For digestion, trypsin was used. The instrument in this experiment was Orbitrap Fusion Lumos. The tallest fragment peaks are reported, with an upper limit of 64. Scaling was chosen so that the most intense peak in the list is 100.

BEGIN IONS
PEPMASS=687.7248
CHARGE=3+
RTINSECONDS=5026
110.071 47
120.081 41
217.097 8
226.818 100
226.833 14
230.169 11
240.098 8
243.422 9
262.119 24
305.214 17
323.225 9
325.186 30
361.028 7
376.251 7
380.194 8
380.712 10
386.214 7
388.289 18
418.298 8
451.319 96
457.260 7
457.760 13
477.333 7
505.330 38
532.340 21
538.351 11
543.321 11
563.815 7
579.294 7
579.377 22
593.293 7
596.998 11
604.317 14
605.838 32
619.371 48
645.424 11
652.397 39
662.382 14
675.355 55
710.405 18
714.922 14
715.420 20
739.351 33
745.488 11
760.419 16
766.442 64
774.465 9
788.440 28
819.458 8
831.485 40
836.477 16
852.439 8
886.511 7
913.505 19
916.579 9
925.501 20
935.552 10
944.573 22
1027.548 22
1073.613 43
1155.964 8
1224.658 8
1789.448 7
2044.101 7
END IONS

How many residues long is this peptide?
Residue count: 12.

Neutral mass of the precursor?
That works out to 2060.153 Da: (m/z − 1.00728) × 3.

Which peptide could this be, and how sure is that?
1) [+304.2071]-SLFNFNVVEQQK[+304.2071] (secure, 99%)

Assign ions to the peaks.
451.319 (y1), 579.377 (y2), 836.477 (y4), 935.552 (y5), 505.330 (b2), 652.397 (b3), 766.442 (b4), 913.505 (b5), 1027.548 (b6), 819.458 (y4-NH3), 477.333 (a2), 120.081 (imm(F)), 305.214 (whole tag)
Probably co-isolated: [+304.2071]-LNLEGLEHIAAFM[+15.9949]QR, charge 3, m/z 688.04; its peaks: 532.340 (b2), 645.424 (b3), 739.351 (y6), 774.465 (b4), 831.485 (b5), 852.439 (y7), 944.573 (b6), 1073.613 (b7)